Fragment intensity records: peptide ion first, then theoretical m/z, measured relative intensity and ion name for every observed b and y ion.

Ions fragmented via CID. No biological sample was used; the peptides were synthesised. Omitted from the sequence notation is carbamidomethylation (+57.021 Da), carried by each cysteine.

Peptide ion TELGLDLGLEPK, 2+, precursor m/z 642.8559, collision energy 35
[231.098, 36] b2
[244.166, 26] y2
[344.182, 16] b3
[373.208, 22] y3
[401.203, 8] b4
[442.758, 2] y8++
[486.292, 16] y4
[514.287, 20] b5
[527.811, 77] y10++
[543.314, 42] y5
[592.332, 3] y11++
[629.314, 14] b6
[656.398, 24] y6
[742.398, 16] b7
[771.425, 73] y7
[799.420, 7] b8
[884.509, 24] y8
[912.504, 31] b9
[941.530, 90] y9
[1041.546, 44] b10
[1054.614, 100] y10

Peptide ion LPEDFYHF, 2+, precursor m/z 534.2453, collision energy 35
[166.086, 4] y1
[211.144, 3] b2
[303.145, 3] y2
[340.187, 1] b3
[429.177, 1] y6++
[451.706, 23] b7++
[455.214, 3] b4
[466.208, 2] y3
[477.703, 100] y7++
[613.277, 2] y4
[728.304, 6] y5
[765.345, 4] b6
[857.346, 12] y6
[902.404, 4] b7
[954.399, 7] y7

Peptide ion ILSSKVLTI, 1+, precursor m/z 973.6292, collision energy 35
[314.207, 1] b3
[401.239, 1] b4
[529.334, 22] b5
[573.397, 4] y5
[628.403, 65] b6
[660.429, 5] y6
[741.487, 100] b7
[747.461, 9] y7
[842.535, 95] b8
[860.545, 4] y8

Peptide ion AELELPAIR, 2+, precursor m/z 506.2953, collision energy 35
[175.119, 3] y1
[201.087, 31] b2
[288.203, 1] y2
[314.171, 20] b3
[359.240, 2] y3
[406.255, 70] y7++
[443.214, 29] b4
[456.293, 100] y4
[470.777, 4] y8++
[556.298, 54] b5
[569.377, 64] y5
[653.350, 2] b6
[698.420, 58] y6
[724.388, 1] b7
[811.504, 72] y7
[837.472, 7] b8

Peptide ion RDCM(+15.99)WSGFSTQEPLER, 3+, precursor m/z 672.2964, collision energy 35
[386.203, 3] y6++
[436.727, 6] y7++
[480.243, 6] y8++
[514.298, 70] y4
[528.705, 33] b8++
[553.777, 6] y9++
[572.221, 24] b9++
[579.201, 6] b4
[582.288, 6] y10++
[622.745, 9] b10++
[625.804, 6] y11++
[643.341, 61] y5
[686.774, 30] b11++
[751.295, 100] b12++
[765.281, 6] b5
[771.400, 27] y6
[852.313, 9] b6
[856.364, 9] b14++
[872.447, 18] y7
[909.334, 6] b7
[920.885, 27] b15++
[959.479, 15] y8
[1056.403, 18] b8

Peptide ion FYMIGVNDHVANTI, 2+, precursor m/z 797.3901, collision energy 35
[311.139, 27] b2
[442.180, 27] b3
[555.264, 20] b4
[576.804, 10] y11++
[612.285, 10] b5
[624.298, 3] b11++
[642.324, 20] y12++
[654.357, 7] y6
[681.319, 17] b12++
[711.353, 27] b6
[723.856, 73] y13++
[731.843, 100] b13++
[769.384, 27] y7
[883.427, 47] y8
[982.495, 10] y9
[1039.517, 93] y10
[1152.601, 37] y11
[1176.551, 13] b10
[1247.588, 33] b11
[1283.641, 13] y12
[1361.631, 13] b12

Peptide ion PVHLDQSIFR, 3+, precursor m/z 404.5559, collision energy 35
[175.119, 6] y1
[218.139, 2] y3++
[261.655, 2] y4++
[281.653, 62] b5++
[322.187, 62] y2
[325.685, 100] y5++
[334.187, 8] b3
[345.682, 30] b6++
[383.198, 10] y6++
[389.198, 12] b7++
[435.271, 30] y3
[439.740, 4] y7++
[445.740, 6] b8++
[447.271, 6] b4
[508.270, 4] y8++
[522.303, 48] y4
[557.804, 4] y9++
[562.298, 18] b5
[650.362, 16] y5
[690.357, 4] b6
[777.389, 8] b7

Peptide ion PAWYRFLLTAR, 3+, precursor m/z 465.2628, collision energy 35
[169.097, 4] b2
[337.674, 2] b5++
[347.204, 3] y3
[355.176, 1] b3
[438.774, 2] y7++
[460.288, 2] y4
[520.306, 9] y8++
[613.346, 100] y9++
[648.864, 29] y10++

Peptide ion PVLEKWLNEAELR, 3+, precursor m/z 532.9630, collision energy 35
[175.119, 1] y1
[197.128, 7] b2
[288.203, 10] y2
[310.213, 2] b3
[377.218, 1] b6++
[417.246, 3] y3
[433.760, 3] b7++
[439.255, 2] b4
[488.283, 8] y4
[490.782, 1] b8++
[515.769, 5] y8++
[555.303, 2] b9++
[567.350, 1] b5
[579.817, 9] y9++
[590.822, 1] b10++
[617.325, 5] y5
[644.338, 20] y10++
[655.343, 5] b11++
[700.880, 100] y11++
[731.368, 9] y6
[750.414, 20] y12++
[844.452, 4] y7
[866.513, 1] b7
[1030.532, 4] y8